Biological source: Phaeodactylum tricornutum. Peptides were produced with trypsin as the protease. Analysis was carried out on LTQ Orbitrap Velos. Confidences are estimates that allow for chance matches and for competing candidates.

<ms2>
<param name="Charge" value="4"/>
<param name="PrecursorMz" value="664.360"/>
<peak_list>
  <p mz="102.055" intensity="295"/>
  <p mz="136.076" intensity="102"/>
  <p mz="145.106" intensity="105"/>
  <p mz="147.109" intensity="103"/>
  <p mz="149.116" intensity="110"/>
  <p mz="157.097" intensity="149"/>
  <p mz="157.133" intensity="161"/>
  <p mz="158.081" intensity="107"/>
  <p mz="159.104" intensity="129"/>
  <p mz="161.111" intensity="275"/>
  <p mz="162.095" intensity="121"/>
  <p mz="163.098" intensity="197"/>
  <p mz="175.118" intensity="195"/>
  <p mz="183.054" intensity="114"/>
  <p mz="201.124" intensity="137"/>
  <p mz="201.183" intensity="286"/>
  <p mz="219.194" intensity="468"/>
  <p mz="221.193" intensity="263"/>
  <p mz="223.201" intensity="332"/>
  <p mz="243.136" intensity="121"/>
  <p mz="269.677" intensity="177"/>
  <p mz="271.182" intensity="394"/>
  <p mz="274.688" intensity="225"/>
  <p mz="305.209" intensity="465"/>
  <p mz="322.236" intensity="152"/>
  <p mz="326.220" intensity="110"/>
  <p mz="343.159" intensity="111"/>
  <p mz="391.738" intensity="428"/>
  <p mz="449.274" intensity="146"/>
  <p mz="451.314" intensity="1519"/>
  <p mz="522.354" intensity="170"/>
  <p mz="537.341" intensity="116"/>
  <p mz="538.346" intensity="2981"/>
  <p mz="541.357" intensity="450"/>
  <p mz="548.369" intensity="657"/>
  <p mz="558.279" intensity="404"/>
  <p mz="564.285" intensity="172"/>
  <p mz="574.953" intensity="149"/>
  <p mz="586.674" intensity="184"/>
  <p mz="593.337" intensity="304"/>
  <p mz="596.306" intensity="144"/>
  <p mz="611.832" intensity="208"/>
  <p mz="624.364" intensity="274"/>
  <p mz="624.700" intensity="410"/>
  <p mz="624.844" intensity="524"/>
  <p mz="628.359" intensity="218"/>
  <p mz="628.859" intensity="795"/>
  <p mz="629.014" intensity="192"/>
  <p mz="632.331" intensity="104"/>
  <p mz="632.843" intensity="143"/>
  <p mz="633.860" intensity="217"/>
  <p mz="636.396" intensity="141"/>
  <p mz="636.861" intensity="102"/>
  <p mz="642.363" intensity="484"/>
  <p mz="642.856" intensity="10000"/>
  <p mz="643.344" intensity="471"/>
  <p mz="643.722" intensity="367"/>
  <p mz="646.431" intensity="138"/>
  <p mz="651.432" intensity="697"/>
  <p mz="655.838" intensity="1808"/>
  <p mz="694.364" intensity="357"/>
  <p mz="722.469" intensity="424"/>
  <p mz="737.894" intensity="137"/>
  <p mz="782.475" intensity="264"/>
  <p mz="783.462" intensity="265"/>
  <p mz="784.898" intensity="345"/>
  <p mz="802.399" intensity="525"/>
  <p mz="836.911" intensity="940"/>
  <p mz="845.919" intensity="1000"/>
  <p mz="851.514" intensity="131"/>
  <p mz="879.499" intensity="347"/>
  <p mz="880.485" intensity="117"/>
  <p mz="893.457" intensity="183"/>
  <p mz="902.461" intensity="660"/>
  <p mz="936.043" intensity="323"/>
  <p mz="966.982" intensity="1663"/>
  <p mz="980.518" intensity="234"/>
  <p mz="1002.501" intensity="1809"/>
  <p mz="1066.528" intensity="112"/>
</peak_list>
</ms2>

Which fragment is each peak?
y1: 451.314
y2: 538.346
y2++: 269.677
y3: 651.432
y3++: 326.220
y4: 722.469
y5: 851.514
b5++: 593.337
b6++: 636.861
b7++: 694.364
b9++: 802.399
b10++: 845.919
b11++: 902.461
b12++: 966.982
b13++: 1002.501
b10-H2O++: 836.911
b11-H2O++: 893.457
E immonium: 102.055
cleaved tag: 305.209

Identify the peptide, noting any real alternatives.
  (+304.21)-FEGDK(+304.21)SDSESLEAISK(+304.21): near certain